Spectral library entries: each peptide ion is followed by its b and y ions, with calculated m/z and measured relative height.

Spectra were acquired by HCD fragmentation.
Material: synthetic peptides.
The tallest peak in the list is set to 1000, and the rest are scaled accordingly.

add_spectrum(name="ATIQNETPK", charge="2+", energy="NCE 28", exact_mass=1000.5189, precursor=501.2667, MZ=[829.441, 716.357, 588.299, 465.748, 415.224, 358.682, 345.213, 244.166, 173.092, 147.113], relInt=[806, 1000, 423, 95, 371, 102, 208, 362, 354, 180], label=["y7+", "y6+", "y5+", "y8++", "y7++", "y6++", "y3+", "y2+", "b2+", "y1+"])

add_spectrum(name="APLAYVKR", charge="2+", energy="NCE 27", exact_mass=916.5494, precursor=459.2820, MZ=[846.520, 749.467, 636.383, 615.350, 565.346, 516.282, 423.763, 402.282, 375.237, 353.218, 318.695, 303.214, 283.176, 282.181, 175.119, 169.097], relInt=[39, 419, 481, 13, 272, 23, 1000, 72, 114, 91, 22, 32, 25, 154, 134, 247], label=["y7+", "y6+", "y5+", "b6+", "y4+", "b5+", "y7++", "y3+", "y6++", "b4+", "y5++", "y2+", "y4++", "b3+", "y1+", "b2+"])

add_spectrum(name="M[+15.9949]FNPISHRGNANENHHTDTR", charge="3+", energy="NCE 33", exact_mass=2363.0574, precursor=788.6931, MZ=[1044.956, 1035.484, 978.463, 929.936, 880.402, 873.394, 868.390, 829.878, 766.359, 761.349, 629.300, 492.241, 409.154, 295.111, 276.167, 175.119], relInt=[168, 378, 886, 103, 43, 204, 33, 48, 42, 37, 104, 32, 164, 254, 1000, 124], label=["b18++", "y18++", "y17++", "y16++", "y7+", "y15++", "b15++", "y14++", "y6+", "y13++", "y5+", "y4+", "b3+", "b2+", "y2+", "y1+"])

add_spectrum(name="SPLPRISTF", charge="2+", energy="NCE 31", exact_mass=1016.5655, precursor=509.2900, MZ=[930.541, 852.494, 833.488, 751.446, 720.404, 664.414, 623.351, 551.330, 465.774, 426.751, 417.248, 395.229, 376.227, 360.706, 354.166, 332.711, 298.176, 267.134, 185.092, 166.086], relInt=[25, 51, 230, 46, 1000, 19, 18, 13, 52, 2, 15, 1, 6, 22, 4, 6, 82, 54, 238, 94], label=["y8+", "b8+", "y7+", "b7+", "y6+", "b6+", "y5+", "b5+", "y8++", "b8++", "y7++", "b4+", "b7++", "y6++", "y3+", "b6++", "b3+", "y2+", "b2+", "y1+"])

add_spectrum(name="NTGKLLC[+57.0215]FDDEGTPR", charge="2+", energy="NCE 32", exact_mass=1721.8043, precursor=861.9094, MZ=[1507.721, 1451.647, 1450.699, 1322.604, 1293.578, 1209.521, 1164.535, 1096.436, 1049.508, 936.406, 804.888, 789.337, 787.413, 754.364, 726.327, 725.853, 674.310, 627.382, 559.283, 548.722, 514.298, 430.241, 401.214, 373.219, 273.119, 272.172, 216.098, 175.119], relInt=[134, 17, 62, 786, 15, 1000, 37, 866, 21, 325, 65, 134, 36, 171, 20, 123, 298, 123, 376, 12, 350, 175, 130, 29, 110, 146, 275, 57], label=["y13+", "b13+", "y12+", "y11+", "b11+", "y10+", "b10+", "y9+", "b9+", "y8+", "y14++", "y7+", "b7+", "y13++", "b13++", "y12++", "y6+", "b6+", "y5+", "y9++", "b5+", "y4+", "b4+", "y3+", "b3+", "y2+", "b2+", "y1+"])

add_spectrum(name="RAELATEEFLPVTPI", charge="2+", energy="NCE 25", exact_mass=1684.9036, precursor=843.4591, MZ=[1458.773, 1457.763, 1356.716, 1329.730, 1160.595, 1047.510, 915.519, 900.442, 777.912, 771.400, 729.385, 678.862, 642.357, 639.408, 629.327, 580.801, 541.309, 526.324, 524.259, 470.272, 450.725, 429.271, 357.188, 330.202, 229.155, 132.102], relInt=[154, 376, 141, 3, 715, 108, 3, 58, 7, 17, 97, 29, 6, 29, 74, 102, 16, 362, 94, 26, 31, 3, 6, 278, 1000, 4], label=["y13+", "b13+", "b12+", "y12+", "b10+", "b9+", "y8+", "b8+", "b14++", "b7+", "b13++", "b12++", "b6+", "y6+", "b11++", "b10++", "b5+", "y5+", "b9++", "b4+", "b8++", "y4+", "b3+", "y3+", "y2+", "y1+"])

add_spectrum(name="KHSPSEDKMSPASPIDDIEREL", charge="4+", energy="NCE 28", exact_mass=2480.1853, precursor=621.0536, MZ=[1099.563, 1002.510, 911.917, 889.426, 854.404, 796.891, 774.399, 740.348, 691.822, 659.372, 648.306, 608.281, 593.801, 564.261, 550.285, 546.288, 493.901, 461.550, 432.540, 417.246, 353.193, 330.190, 266.161, 132.102], relInt=[37, 111, 215, 782, 35, 63, 323, 38, 1000, 194, 134, 30, 32, 91, 460, 449, 315, 128, 27, 112, 69, 22, 71, 141], label=["y9+", "y8+", "b17++", "y7+", "b16++", "b15++", "y6+", "b14++", "b13++", "y5+", "b12++", "b17+++", "y10++", "b10++", "y9++", "y4+", "b14+++", "b13+++", "b12+++", "y3+", "b3+", "y5++", "b2+", "y1+"])

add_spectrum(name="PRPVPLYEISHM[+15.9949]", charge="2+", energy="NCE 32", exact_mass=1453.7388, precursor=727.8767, MZ=[1289.700, 1201.592, 1152.641, 1065.609, 1005.471, 952.525, 908.418, 823.482, 795.334, 679.350, 660.419, 645.354, 632.271, 576.824, 547.335, 533.308, 503.239, 503.228, 476.766, 450.282, 412.245, 390.144, 330.713, 303.112, 254.161, 166.053], relInt=[84, 167, 596, 541, 173, 1000, 10, 259, 48, 24, 240, 323, 96, 129, 12, 91, 212, 212, 344, 352, 80, 526, 21, 778, 853, 219], label=["b11+", "y10+", "b10+", "b9+", "y8+", "b8+", "y7+", "b7+", "y6+", "y11++", "b6+", "b11++", "y5+", "b10++", "b5+", "b9++", "y8++", "y4+", "b8++", "b4+", "b7++", "y3+", "b6++", "y2+", "b2+", "y1+"])

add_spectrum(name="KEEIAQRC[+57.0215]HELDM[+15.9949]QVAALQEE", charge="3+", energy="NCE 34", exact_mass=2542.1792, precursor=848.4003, MZ=[1152.558, 1013.478, 977.959, 942.441, 892.906, 828.877, 755.359, 699.367, 697.846, 641.304, 576.783, 571.309, 405.162, 277.103, 258.145, 148.060], relInt=[74, 246, 175, 199, 465, 290, 485, 51, 134, 163, 72, 61, 186, 209, 76, 1000], label=["b9+", "b17++", "b16++", "b15++", "b14++", "b13++", "b12++", "b6+", "b11++", "b10++", "b9++", "b5+", "y3+", "y2+", "b2+", "y1+"])

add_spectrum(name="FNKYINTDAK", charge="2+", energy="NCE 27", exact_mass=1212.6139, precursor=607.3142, MZ=[1067.516, 1066.553, 996.479, 952.510, 881.452, 824.415, 780.404, 666.361, 661.352, 553.277, 548.267, 533.780, 498.743, 476.759, 434.225, 390.214, 333.177, 262.119, 218.150, 147.113], relInt=[49, 34, 228, 426, 15, 1000, 20, 112, 517, 230, 289, 405, 21, 497, 81, 136, 49, 322, 646, 135], label=["b9+", "y9+", "b8+", "y8+", "b7+", "y7+", "b6+", "b5+", "y6+", "b4+", "y5+", "y9++", "b8++", "y8++", "y4+", "b3+", "y3+", "b2+", "y2+", "y1+"])

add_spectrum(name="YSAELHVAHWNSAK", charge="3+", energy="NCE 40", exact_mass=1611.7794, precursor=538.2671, MZ=[1162.612, 1049.528, 912.469, 813.400, 742.363, 725.365, 646.331, 605.304, 581.809, 564.266, 525.267, 419.225, 371.685, 305.182, 251.103, 218.150, 147.113], relInt=[50, 323, 663, 1000, 519, 176, 43, 657, 163, 136, 348, 493, 69, 406, 271, 328, 549], label=["y10+", "y9+", "y8+", "y7+", "y6+", "y13++", "y11++", "y5+", "y10++", "b5+", "y9++", "y4+", "y6++", "y3+", "b2+", "y2+", "y1+"])

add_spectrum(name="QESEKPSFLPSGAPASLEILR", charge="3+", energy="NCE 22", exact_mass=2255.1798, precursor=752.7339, MZ=[1358.659, 1287.622, 1210.679, 1113.626, 1064.568, 1046.515, 1026.594, 1000.047, 969.573, 933.431, 898.536, 892.009, 827.962, 807.394, 801.483, 763.878, 730.446, 728.359, 679.833, 644.314, 643.414, 615.804, 605.843, 602.278, 572.288, 530.330, 523.761, 513.801, 485.290, 474.183, 467.219, 449.771, 401.287, 288.203, 258.108, 175.119], relInt=[71, 11, 205, 58, 11, 253, 72, 69, 41, 36, 614, 10, 15, 8, 36, 15, 56, 15, 334, 65, 21, 55, 1000, 18, 50, 23, 172, 8, 41, 14, 22, 517, 12, 8, 50, 18], label=["b13+", "b12+", "y12+", "y11+", "y20++", "b9+", "y10+", "y19++", "y9+", "b8+", "y8+", "y17++", "y16++", "b16++", "y7+", "b15++", "y6+", "b14++", "b13++", "b12++", "y5+", "b11++", "y12++", "b5+", "b10++", "y4+", "b9++", "y10++", "y9++", "b4+", "b8++", "y8++", "y3+", "y2+", "b2+", "y1+"])